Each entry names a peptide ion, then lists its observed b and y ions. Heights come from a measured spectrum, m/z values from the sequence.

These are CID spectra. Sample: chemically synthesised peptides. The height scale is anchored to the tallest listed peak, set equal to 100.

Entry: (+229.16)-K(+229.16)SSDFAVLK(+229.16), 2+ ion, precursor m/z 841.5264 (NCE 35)
376.2757 <68> y1
438.7632 <6> b4 2+
489.3598 <41> y2
504.8000 <3> y7 2+
512.2974 <3> b5 2+
548.3160 <24> y8 2+
587.4281 <27> b1
588.4282 <33> y3
597.3502 <18> b7 2+
653.8922 <3> b8 2+
659.4653 <12> y4
674.4601 <11> b2
761.4922 <7> b3
806.5338 <79> y5
876.5191 <100> b4
921.5607 <3> y6
1008.5927 <8> y7
1023.5875 <8> b5
1094.6246 <11> b6
1095.6248 <38> y8
1193.6930 <30> b7
1306.7771 <12> b8

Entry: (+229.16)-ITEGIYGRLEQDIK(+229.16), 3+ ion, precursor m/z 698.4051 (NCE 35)
343.2543 <8> b1
376.2757 <13> y1
444.3019 <3> b2
489.3598 <50> y2
560.3217 <11> b8 2+
573.3445 <11> b3
594.3509 <4> y8 2+
604.3867 <8> y3
616.8636 <2> b9 2+
630.3660 <7> b4
675.8826 <3> y9 2+
681.3849 <20> b10 2+
732.4453 <15> y4
743.4501 <14> b5
745.4142 <5> b11 2+
760.9354 <31> y11 2+
802.9277 <100> b12 2+
825.4567 <7> y12 2+
859.4697 <7> b13 2+
861.4879 <6> y5
875.9805 <46> y13 2+
906.5134 <5> b6
963.5349 <2> b7
974.5720 <7> y6
1604.8481 <1> b12

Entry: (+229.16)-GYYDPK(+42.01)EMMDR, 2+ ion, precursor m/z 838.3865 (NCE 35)
450.2550 <3> b2
552.2269 <4> y4
613.3184 <4> b3
681.2695 <1> y5
728.3453 <100> b4
948.4277 <93> y7
995.5035 <2> b6
1063.4547 <2> y8
1124.5461 <6> b7
1226.5181 <2> y9
1255.5867 <2> b8
1501.6541 <6> b10

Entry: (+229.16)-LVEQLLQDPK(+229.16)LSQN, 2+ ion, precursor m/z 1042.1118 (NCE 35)
343.2543 <28> b1
442.3227 <38> b2
461.2354 <5> y4
515.7902 <2> y7 2+
571.3653 <98> b3
636.3615 <1> y9 2+
692.9035 <1> y10 2+
699.4238 <9> b4
756.9328 <3> y11 2+
812.5079 <19> b5
818.4933 <4> y5
821.4541 <5> y12 2+
868.5397 <5> b11 2+
870.9883 <15> y13 2+
912.0558 <16> b12 2+
915.5461 <48> y6
925.5920 <100> b6
976.0851 <5> b13 2+
1030.5730 <7> y7
1053.6505 <4> b7
1158.6316 <71> y8
1168.6775 <31> b8
1265.7302 <2> b9
1271.7157 <7> y9
1384.7998 <3> y10
1512.8583 <19> y11
1622.9882 <14> b10
1641.9009 <16> y12
1740.9694 <14> y13

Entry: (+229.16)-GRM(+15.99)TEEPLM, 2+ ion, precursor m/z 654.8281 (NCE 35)
263.1424 <6> y2
287.1917 <2> b1
346.1916 <2> b4 2+
360.1952 <24> y3
410.7129 <12> b5 2+
443.2928 <81> b2
475.2342 <73> b6 2+
489.2377 <8> y4
511.7359 <1> y8 2+
523.7606 <25> b7 2+
580.3026 <100> b8 2+
590.3282 <26> b3
618.2803 <3> y5
691.3759 <1> b4
719.3280 <1> y6
820.4185 <10> b5
866.3634 <2> y7
949.4611 <30> b6
1159.5979 <3> b8

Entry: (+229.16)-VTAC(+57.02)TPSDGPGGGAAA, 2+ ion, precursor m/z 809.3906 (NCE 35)
329.2386 <8> b1
346.1721 <1> y5
430.2863 <6> b2
500.2463 <9> y7
501.3234 <9> b3
557.2678 <16> y8
661.3541 <19> b4
672.2947 <8> y9
759.3268 <1> y10
762.4017 <100> b5
856.3795 <53> y11
946.4865 <10> b7
957.4272 <12> y12
1061.5134 <24> b8
1117.4579 <3> y13
1118.5349 <15> b9
1188.4950 <2> y14
1272.6091 <5> b11
1289.5426 <6> y15
1329.6306 <5> b12
1386.6521 <2> b13

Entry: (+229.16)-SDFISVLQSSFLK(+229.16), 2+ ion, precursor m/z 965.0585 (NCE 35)
317.2022 <5> b1
376.2757 <26> y1
432.2292 <67> b2
489.3598 <19> y2
579.2976 <51> b3
636.4282 <21> y3
692.3817 <57> b4
723.4603 <29> y4
749.4476 <3> y11 2+
779.4137 <52> b5
806.9610 <1> y12 2+
810.4922 <65> y5
878.4821 <61> b6
938.5508 <48> y6
991.5662 <50> b7
1051.6349 <97> y7
1119.6248 <45> b8
1150.7034 <30> y8
1206.6567 <15> b9
1237.7354 <100> y9
1293.6888 <7> b10
1350.8195 <25> y10
1440.7572 <8> b11
1497.8878 <51> y11
1553.8413 <23> b12
1612.9148 <8> y12

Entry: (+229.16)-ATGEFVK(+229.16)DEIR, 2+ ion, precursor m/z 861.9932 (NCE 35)
288.2030 <33> y2
301.2073 <11> b1
402.2550 <10> b2
417.2456 <45> y3
459.2765 <6> b3
494.8031 <1> y6 2+
532.2725 <6> y4
568.3373 <8> y7 2+
588.3190 <27> b4
596.3605 <5> b7 2+
632.8586 <1> y8 2+
653.8740 <55> b8 2+
661.3693 <4> y9 2+
711.8931 <12> y10 2+
718.3953 <25> b9 2+
735.3875 <15> b5
774.9373 <33> b10 2+
834.4559 <15> b6
889.5305 <13> y5
988.5989 <12> y6
1135.6672 <34> y7
1191.7137 <12> b7
1264.7098 <5> y8
1306.7407 <100> b8
1321.7313 <16> y9
1422.7791 <19> y10
1435.7833 <42> b9
1548.8674 <19> b10

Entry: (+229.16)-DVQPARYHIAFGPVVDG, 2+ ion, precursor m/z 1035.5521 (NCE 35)
345.1971 <6> b1
444.2656 <3> b2
486.2558 <2> y5
543.2773 <2> y6
572.3242 <7> b3
598.8223 <4> b8 2+
655.3644 <6> b9 2+
690.3457 <8> y7
749.8937 <11> y14 2+
761.3828 <2> y8
764.4171 <15> b11 2+
792.9279 <12> b12 2+
813.9230 <1> y15 2+
841.4542 <4> b13 2+
863.4572 <3> y16 2+
890.9885 <27> b14 2+
896.5151 <3> b6
940.5226 <26> b15 2+
998.0361 <100> b16 2+
1011.5258 <2> y10
1059.5785 <2> b7
1174.5891 <1> y11
1196.6373 <5> b8
1309.7214 <12> b9
1380.7585 <8> b10
1498.7802 <8> y14
1527.8269 <7> b11
1584.8484 <4> b12
1626.8387 <1> y15
1725.9071 <5> y16

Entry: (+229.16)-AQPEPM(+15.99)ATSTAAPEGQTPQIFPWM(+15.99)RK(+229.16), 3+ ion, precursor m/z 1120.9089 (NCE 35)
429.2659 <33> b2
655.3613 <50> b4
724.4077 <50> y9 2+
867.4716 <50> y12 2+
962.5443 <33> y5
980.5192 <100> y14 2+
1016.0378 <17> y15 2+
1071.5342 <17> b8
1102.0802 <17> y17 2+
1330.6510 <17> b11
1353.6827 <50> y22 2+
1401.6881 <83> b12
1447.8081 <50> y9
1466.7303 <67> y24 2+
1627.7834 <17> b14
1960.0312 <17> y14